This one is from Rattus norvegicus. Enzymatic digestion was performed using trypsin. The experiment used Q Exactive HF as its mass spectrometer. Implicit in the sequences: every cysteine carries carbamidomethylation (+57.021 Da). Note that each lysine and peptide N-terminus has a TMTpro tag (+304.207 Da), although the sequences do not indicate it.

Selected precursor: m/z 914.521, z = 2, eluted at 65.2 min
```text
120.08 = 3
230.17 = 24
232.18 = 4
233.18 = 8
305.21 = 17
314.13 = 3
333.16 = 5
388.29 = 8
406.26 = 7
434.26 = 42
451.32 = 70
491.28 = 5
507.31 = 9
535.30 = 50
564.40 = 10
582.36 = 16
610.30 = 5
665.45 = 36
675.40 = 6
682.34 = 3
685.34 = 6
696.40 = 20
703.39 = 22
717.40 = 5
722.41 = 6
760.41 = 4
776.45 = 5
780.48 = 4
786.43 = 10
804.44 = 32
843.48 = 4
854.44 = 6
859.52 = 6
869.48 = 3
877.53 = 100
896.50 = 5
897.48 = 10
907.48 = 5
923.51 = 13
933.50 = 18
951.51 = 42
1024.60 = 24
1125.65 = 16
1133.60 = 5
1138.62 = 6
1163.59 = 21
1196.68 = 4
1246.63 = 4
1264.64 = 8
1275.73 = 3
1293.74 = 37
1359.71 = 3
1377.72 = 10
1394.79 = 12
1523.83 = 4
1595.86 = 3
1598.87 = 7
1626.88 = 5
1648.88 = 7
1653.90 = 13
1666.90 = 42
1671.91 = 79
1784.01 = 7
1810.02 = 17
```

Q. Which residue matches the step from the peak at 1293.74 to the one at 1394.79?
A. It works out to 101.05, which fits threonine (T) (residue mass 101.05).

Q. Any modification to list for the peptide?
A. No, none.

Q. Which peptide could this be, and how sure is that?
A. ETPATFPDTIK (confidence 99%)

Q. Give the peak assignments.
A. 120.08 is Imm-F, 305.21 is whole tag, 314.13 is int(PDT), 406.26 is a1, 434.26 is b1, 451.32 is y1, 507.31 is a2, 535.30 is b2, 564.40 is y2, 665.45 is y3, 675.40 is a4, 703.39 is b4, 776.45 is a5, 780.48 is y4, 786.43 is b5-H2O, 804.44 is b5, 859.52 is y5-H2O, 877.53 is y5, 923.51 is a6, 933.50 is b6-H2O, 951.51 is b6, 1024.60 is y6, 1125.65 is y7, 1163.59 is b8, 1196.68 is y8, 1246.63 is b9-H2O, 1264.64 is b9, 1275.73 is y9-H2O, 1293.74 is y9, 1359.71 is b10-H2O, 1377.72 is b10, 1394.79 is y10